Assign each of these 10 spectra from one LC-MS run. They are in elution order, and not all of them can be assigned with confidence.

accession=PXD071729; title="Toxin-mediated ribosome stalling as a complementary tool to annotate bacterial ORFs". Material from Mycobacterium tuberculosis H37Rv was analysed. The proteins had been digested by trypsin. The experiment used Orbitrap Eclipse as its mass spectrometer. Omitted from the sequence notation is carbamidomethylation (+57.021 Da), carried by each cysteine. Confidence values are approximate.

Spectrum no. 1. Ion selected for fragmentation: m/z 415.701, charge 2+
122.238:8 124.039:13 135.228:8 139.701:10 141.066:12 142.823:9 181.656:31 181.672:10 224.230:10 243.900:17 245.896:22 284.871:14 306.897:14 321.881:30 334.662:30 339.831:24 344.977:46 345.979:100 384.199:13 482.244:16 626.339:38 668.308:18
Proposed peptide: GM[Oxidation]GASHVR
Confidence: 0.60
Alternative assignments: none in contention
Peak annotations:
626.339 → y6
141.066 → b2-CH4SO

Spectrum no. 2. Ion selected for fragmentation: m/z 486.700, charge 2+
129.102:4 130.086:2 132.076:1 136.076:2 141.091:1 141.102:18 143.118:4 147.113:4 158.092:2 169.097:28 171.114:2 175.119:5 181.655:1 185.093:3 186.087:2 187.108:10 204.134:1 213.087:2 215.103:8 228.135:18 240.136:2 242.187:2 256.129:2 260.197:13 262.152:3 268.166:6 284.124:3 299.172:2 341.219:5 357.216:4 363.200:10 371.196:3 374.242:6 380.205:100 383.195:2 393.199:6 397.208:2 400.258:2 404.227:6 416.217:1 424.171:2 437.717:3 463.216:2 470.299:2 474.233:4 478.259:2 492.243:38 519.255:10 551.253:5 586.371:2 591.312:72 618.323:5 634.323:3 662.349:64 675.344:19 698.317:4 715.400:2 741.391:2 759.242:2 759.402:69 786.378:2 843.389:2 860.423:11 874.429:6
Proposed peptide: NCFADM[Oxidation]AK
Confidence: 0.90
Alternative assignments: none in contention
Modifications: oxidation on M6
Calculated monoisotopic mass: 971.3841 Da
Cleavages seen: 3 of 7
Protein: Phosphate-specific transport system accessory protein PhoU homolog 1 (phoU1, P9WI97)
Order not shown by the fragments: N1-C2, A4-A7
Peak annotations:
147.113 → y1
551.253 → y5
698.317 → y6
129.102 → y1-H2O
130.086 → y1-NH3
416.217 → y4-CH4SO
634.323 → y6-CH4SO
Probable co-eluting peptide: VDPAVETSR, charge 2, m/z 487.25; its peaks: y1 175.119, b2 215.103, y2 262.152, y3 363.200, b4 383.195, y4 492.243, y5 591.312, y6 662.349, y7 759.402, y8 874.429

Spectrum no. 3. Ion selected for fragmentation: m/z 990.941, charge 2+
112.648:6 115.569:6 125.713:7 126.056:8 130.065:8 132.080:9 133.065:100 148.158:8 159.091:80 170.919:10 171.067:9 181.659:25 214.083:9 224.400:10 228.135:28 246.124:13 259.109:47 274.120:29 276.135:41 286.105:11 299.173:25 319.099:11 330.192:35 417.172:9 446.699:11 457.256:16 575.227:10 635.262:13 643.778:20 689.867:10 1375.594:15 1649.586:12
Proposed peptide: VQAAGNNM[Oxidation]AQTDSAVGSSWA
Confidence: 0.60
Alternative assignments: none in contention
Peak annotations:
276.135 → y2
228.135 → b2
299.173 → b3
1375.594 → b14
159.091 → imm. W

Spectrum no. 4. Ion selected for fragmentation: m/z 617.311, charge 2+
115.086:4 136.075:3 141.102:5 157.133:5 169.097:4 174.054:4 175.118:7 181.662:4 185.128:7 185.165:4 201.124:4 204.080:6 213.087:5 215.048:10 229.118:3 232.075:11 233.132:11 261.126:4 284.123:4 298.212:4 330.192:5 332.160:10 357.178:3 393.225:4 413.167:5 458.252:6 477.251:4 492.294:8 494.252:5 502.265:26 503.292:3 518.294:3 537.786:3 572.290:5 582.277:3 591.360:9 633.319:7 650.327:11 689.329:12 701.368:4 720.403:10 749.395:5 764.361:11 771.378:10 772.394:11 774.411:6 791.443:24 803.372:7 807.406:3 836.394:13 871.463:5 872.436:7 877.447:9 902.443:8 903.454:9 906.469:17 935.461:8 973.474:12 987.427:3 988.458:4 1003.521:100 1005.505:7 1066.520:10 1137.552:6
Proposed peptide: VEQLMDTELR
Confidence: 0.90
Alternative assignments: none in contention
Modifications: none
Calculated monoisotopic mass: 1232.6071 Da
Cleavages seen: 6 of 9
Protein: Nonaprenyl diphosphate synthase (grcC1, O06428)
Order not shown by the fragments: V1-E2, T7-L9
Peak annotations:
175.118 → y1
518.294 → y4
633.319 → y5
764.361 → y6
877.447 → y7
1005.505 → y8
229.118 → b2
357.178 → b3
494.252 → y8-H2O++
201.124 → a2
Probable co-eluting peptide: LAIVADM[Oxidation]GSLAR, charge 2, m/z 616.84; its peaks: b2 185.128, b3 298.212, y5 503.292, y6 650.327, y8 836.394, y9 935.461

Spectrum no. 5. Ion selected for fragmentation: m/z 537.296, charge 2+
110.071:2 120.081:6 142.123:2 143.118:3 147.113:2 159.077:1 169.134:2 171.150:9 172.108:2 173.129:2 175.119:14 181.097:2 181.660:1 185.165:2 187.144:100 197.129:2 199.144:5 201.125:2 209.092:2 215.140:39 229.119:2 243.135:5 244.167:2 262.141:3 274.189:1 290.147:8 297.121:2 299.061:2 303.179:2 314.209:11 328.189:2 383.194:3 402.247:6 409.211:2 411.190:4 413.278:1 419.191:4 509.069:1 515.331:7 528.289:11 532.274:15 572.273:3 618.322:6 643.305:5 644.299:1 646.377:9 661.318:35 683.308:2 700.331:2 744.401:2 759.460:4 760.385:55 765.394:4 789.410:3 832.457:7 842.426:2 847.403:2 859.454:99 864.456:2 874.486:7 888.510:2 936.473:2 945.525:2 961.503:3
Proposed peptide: TIVVELEDR
Confidence: 0.99
Alternative assignments: none in contention
Modifications: none
Calculated monoisotopic mass: 1072.5764 Da
Cleavages seen: 7 of 8
Protein: Small ribosomal subunit protein uS17 (rpsQ, P9WH51)
Order not shown by the fragments: T1-I2
Peak annotations:
175.119 → y1
290.147 → y2
419.191 → y3
532.274 → y4
661.318 → y5
760.385 → y6
859.454 → y7
215.140 → b2
314.209 → b3
413.278 → b4
643.305 → y5-H2O
842.426 → y7-NH3
197.129 → b2-H2O
187.144 → a2
528.289 → precursor-H2O++
171.150 → int VV-CO
199.144 → int VV
201.125 → int VE-CO
229.119 → int VE
243.135 → int EL
328.189 → int VVE

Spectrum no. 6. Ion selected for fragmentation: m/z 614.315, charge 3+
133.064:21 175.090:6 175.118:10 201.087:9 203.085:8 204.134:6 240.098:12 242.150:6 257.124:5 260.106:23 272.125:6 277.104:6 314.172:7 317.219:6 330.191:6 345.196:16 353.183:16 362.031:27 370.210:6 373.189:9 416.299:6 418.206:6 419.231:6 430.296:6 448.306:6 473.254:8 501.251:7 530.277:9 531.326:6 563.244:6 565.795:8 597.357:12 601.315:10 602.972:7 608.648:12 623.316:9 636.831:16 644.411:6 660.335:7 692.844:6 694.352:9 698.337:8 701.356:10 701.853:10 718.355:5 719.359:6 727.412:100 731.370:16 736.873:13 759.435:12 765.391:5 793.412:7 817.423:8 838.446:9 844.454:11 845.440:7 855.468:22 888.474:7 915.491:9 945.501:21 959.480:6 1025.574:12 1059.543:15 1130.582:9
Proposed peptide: EPVDSAVLANGDEVQIGK
Confidence: 0.90
Alternative assignments: none in contention
Modifications: none
Calculated monoisotopic mass: 1839.9214 Da
Cleavages seen: 5 of 17
Protein: Glycogen accumulation regulator GarA (garA, P9WJA9)
Order not shown by the fragments: E1-V7, L8-A9, G11-Q15, G17-K18
Peak annotations:
204.134 → y2
317.219 → y3
845.440 → y8
959.480 → y9
698.337 → b7
793.412 → b8-H2O
Probable co-eluting peptide: QQLAEAAANGEDIDKLR, charge 3, m/z 614.65; its peaks: y1 175.118, b2 257.124, b3 370.210, y3 416.299, y4 531.326, y5 644.411, y6 759.435, y7 888.474, y8 945.501, y9 1059.543, y10 1130.582

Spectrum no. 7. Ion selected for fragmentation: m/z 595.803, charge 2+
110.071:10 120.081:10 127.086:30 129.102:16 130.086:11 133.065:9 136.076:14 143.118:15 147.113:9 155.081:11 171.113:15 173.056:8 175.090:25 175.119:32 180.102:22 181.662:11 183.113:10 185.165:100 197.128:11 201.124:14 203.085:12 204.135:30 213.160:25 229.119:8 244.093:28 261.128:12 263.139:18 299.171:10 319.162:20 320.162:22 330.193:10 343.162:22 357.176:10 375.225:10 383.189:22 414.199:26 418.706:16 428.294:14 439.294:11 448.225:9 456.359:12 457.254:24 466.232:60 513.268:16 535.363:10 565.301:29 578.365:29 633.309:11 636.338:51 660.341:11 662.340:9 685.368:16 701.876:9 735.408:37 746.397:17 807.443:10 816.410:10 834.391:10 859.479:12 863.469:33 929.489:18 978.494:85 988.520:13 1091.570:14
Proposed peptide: AMELIEEVEK
Confidence: 0.90
Alternative assignments: none in contention
Modifications: none
Calculated monoisotopic mass: 1189.5900 Da
Cleavages seen: 6 of 9
Protein: Anthranilate synthase component 1 (trpE, P9WFX3)
Order not shown by the fragments: A1-M2, V8-E9
Peak annotations:
147.113 → y1
375.225 → y3
633.309 → y5
746.397 → y6
859.479 → y7
988.520 → y8
203.085 → b2
129.102 → y1-H2O
130.086 → y1-NH3
175.090 → a2
Probable co-eluting peptide: VLDGAVAVFDGK, charge 2, m/z 595.82; its peaks: y2 204.135, b2 213.160, y3 319.162, y4 466.232, y5 565.301, y6 636.338, y7 735.408, y9 863.469, y10 978.494, y11 1091.570

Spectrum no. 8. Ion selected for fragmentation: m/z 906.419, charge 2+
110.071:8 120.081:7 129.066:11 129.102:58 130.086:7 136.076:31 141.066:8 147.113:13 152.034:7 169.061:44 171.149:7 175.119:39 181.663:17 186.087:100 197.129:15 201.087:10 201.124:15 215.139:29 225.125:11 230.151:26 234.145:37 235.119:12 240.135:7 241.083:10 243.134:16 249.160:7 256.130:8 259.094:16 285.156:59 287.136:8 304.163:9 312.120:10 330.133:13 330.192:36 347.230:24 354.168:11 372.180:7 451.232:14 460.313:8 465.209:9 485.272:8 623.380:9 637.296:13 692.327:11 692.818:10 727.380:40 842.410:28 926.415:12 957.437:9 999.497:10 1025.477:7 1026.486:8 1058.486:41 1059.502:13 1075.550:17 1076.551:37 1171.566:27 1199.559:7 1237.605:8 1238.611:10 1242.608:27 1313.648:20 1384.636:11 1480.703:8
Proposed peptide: NAM[Oxidation]GPSYPELVADFER
Confidence: 0.90
Alternative assignments: none in contention
Modifications: oxidation on M3
Calculated monoisotopic mass: 1810.8196 Da
Cleavages seen: 7 of 15
Protein: Alanine--tRNA ligase (alaS, P9WFW7)
Order not shown by the fragments: N1-A2, M3-S6, P8-V11, A12-D13
Peak annotations:
175.119 → y1
304.163 → y2
451.232 → y3
637.296 → y5
1075.550 → y9
1238.611 → y10
186.087 → b2
287.136 → y2-NH3
169.061 → b2-NH3
120.081 → imm. F
136.076 → imm. Y
Probable co-eluting peptide: GQVVTKPGTTTPHTEFEGQVYILSK, charge 3, m/z 906.48; its peaks: y1 147.113, y2 234.145, b3 285.156, y3 347.230, y4 460.313, b5 485.272, y5 623.380

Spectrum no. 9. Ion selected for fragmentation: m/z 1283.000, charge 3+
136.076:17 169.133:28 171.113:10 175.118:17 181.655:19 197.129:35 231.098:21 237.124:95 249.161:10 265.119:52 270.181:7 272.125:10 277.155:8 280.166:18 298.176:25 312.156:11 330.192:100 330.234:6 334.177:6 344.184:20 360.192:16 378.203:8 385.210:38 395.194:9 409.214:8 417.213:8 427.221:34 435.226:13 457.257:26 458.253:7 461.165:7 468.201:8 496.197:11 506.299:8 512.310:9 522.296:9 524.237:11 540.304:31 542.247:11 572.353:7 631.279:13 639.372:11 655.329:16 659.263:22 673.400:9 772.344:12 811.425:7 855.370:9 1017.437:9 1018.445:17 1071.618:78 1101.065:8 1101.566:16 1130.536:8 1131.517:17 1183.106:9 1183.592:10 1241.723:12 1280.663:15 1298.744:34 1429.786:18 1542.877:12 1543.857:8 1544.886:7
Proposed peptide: TYLGVDPVTELVPVYPTCHYLMGGIPTTVTGQVLR
Confidence: 0.90
Alternative assignments: none in contention
Modifications: only the fixed ones
Calculated monoisotopic mass: 3845.9736 Da
Cleavages seen: 13 of 34
Protein: Succinate dehydrogenase flavoprotein subunit (sdhA, O53370)
Order not shown by the fragments: T1-Y2, V5-V12, P13-Y15, P16-Y20, G24-I25, P26-V29, G31-L34
Peak annotations:
175.118 → y1
572.353 → y5
673.400 → y6
1071.618 → y10
1241.723 → y12
1298.744 → y13
1429.786 → y14
1542.877 → y15
1101.065 → y20++
1280.663 → y23++
265.119 → b2
378.203 → b3
435.226 → b4
360.192 → b3-H2O
417.213 → b4-H2O
237.124 → a2
270.181 → int LGV
272.125 → int GVD
280.166 → int PVT-H2O
298.176 → int PVT
312.156 → int VDP
334.177 → int YLG
344.184 → int TEL
385.210 → int LGVD
427.221 → int PVTE
461.165 → int CHY
496.197 → int PTCH
540.304 → int PVTEL
639.372 → int PVTELV
659.263 → int PTCHY
772.344 → int PTCHYL
136.076 → imm. Y
1101.566 → y20++ isotope

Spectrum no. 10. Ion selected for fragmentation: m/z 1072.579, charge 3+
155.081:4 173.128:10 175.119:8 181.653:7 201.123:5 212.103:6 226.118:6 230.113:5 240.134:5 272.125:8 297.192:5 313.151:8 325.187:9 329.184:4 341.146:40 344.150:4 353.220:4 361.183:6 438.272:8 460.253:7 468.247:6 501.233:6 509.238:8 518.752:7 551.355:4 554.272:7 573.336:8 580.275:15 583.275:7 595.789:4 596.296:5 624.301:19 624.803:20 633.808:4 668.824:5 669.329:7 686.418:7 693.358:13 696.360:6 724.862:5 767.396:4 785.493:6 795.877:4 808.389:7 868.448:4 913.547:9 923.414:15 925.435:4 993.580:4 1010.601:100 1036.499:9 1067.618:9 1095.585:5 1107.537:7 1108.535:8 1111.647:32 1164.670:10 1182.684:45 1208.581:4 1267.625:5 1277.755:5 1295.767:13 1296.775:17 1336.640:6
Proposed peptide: TVPGGEPAALDDLATGAVGDLLATPGAVIIVGER
Confidence: 0.90
Alternative assignments: none in contention
Modifications: none
Calculated monoisotopic mass: 3214.7085 Da
Cleavages seen: 12 of 33
Protein: NADH-quinone oxidoreductase subunit G (nuoG, P9WIV9)
Order not shown by the fragments: T1-V2, P3-L21, G26-A27, G32-E33
Peak annotations:
175.119 → y1
361.183 → y3
460.253 → y4
573.336 → y5
686.418 → y6
785.493 → y7
913.547 → y9
1010.601 → y10
1111.647 → y11
1182.684 → y12
1295.767 → y13
201.123 → b2
993.580 → y10-NH3
1164.670 → y12-H2O
1277.755 → y13-H2O
173.128 → a2
155.081 → int PG
212.103 → int PGG
226.118 → int PGA
230.113 → int ATG
240.134 → int PAA
272.125 → int VGD
325.187 → int PGAV
329.184 → int TGAV
341.146 → int PGGE
353.220 → int PAAL
438.272 → int PGAVI
468.247 → int PAALD
509.238 → int PGGEPA
551.355 → int PGAVII
583.275 → int PAALDD
1296.775 → y13 isotope